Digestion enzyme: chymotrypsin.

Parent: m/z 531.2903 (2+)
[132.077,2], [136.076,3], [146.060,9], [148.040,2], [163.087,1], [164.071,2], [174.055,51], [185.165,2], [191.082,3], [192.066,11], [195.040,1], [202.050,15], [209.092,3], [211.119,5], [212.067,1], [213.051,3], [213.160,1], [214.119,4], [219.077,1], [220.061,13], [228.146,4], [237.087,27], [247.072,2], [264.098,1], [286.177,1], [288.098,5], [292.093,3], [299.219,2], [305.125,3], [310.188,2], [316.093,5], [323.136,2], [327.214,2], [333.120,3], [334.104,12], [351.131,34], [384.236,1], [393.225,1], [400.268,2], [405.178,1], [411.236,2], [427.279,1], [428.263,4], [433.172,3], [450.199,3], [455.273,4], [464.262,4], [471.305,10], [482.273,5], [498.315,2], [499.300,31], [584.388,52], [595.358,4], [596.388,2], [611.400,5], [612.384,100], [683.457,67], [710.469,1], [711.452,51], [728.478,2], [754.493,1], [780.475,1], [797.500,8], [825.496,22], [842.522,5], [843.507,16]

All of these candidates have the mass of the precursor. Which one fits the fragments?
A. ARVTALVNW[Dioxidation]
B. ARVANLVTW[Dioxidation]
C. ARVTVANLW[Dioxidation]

Option A, ARVTALVNW[Dioxidation]. Counting the matched b and y ions gives 10 for A, 4 for B and 5 for C.

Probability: 90%
Labelled peaks:
int(LV-CO) 185.165
b(2)-NH3 211.119
int(LV) 213.160
int(VN) 214.119
y(1)-H2O 219.077
b(2) 228.146
y(1) 237.087
int(TAL) 286.177
a(3) 299.219
b(3)-NH3 310.188
b(3) 327.214
y(2)-H2O 333.120
y(2)-NH3 334.104
y(2) 351.131
a(4) 400.268
b(4)-NH3 411.236
b(4) 428.263
y(3)-NH3 433.172
y(3) 450.199
a(5) 471.305
b(5)-NH3 482.273
b(5) 499.300
a(6) 584.388
b(6)-NH3 595.358
b(6) 612.384
a(7) 683.457
b(7) 711.452
a(8) 797.500
b(8) 825.496